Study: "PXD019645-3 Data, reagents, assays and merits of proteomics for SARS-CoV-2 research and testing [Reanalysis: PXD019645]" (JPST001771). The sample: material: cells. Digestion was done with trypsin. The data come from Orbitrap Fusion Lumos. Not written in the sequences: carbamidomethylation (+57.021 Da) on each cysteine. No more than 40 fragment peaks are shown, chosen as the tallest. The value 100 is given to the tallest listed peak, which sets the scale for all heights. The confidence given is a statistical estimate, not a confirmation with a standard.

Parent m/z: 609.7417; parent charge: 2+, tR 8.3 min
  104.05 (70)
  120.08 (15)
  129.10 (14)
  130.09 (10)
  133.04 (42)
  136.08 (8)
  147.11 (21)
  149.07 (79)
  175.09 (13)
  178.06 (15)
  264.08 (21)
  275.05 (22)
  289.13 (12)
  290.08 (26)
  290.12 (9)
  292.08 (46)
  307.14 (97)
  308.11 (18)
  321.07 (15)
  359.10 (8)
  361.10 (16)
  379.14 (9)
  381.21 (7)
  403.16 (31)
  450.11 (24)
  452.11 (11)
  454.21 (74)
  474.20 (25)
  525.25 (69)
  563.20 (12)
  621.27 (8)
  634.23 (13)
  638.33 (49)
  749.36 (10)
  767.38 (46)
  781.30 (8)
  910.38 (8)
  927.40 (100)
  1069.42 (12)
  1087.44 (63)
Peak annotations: 147.11 (y1), 307.14 (y2), 454.21 (y3), 525.25 (y4), 638.33 (y5), 767.38 (y6), 927.40 (y7), 1087.44 (y8), 292.08 (b2), 452.11 (b3), 129.10 (y1-H2O), 130.09 (y1-NH3), 289.13 (y2-H2O), 290.12 (y2-NH3), 749.36 (y6-H2O), 910.38 (y7-NH3), 1069.42 (y8-H2O), 264.08 (a2), 290.08 (int(CE)), 308.11 (int(FC)), 321.07 (int(CC)), 379.14 (int(AFC)), 403.16 (int(CEL)), 450.11 (int(CCE)), 474.20 (int(CELA)), 563.20 (int(CCEL)), 104.05 (imm. M), 120.08 (imm. F), 133.04 (imm. C(cam))
Rank 1: MCCELAFCK
Match confidence: secure, 99%
Other contenders: none
Chemical formula: C49H79N13O15S4; Calculated monoisotopic mass: 1217.4701 Da; Backbone bonds with an ion: 8 of 8; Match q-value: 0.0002